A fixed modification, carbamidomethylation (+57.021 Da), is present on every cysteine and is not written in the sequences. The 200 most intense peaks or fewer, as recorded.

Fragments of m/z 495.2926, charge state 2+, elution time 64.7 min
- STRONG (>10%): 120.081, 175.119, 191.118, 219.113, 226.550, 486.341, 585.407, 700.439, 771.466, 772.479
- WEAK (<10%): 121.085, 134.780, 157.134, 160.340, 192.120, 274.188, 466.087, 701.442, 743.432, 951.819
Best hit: AFADVLVVR - very high
PTMs: none
Calculated mass: 988.5706 Da
Precursor error: +0.1 ppm
Share of listed intensity explained: 64%
Backbone bonds with an ion: 6 of 8
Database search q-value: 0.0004
From protein: SET domain-containing protein (FOMPIDRAFT_1025568, S8DRW4)
Precursor neutral mass: 988.571 Da
Order not fixed by the main ion series: A1-F2, L6-V7
Annotation:
  120.081 Imm-F
  121.085 Imm-F 13C
  175.119 y1
  191.118 a2
  192.120 a2 13C
  219.113 b2
  274.188 y2
  486.341 y4
  585.407 y5
  700.439 y6
  701.442 y6 13C
  771.466 y7

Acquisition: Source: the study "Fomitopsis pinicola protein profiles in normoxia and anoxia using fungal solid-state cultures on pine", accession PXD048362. This sample is of Fomitopsis pinicola origin. The proteins had been digested by trypsin. Data acquired on Orbitrap Exploris 480.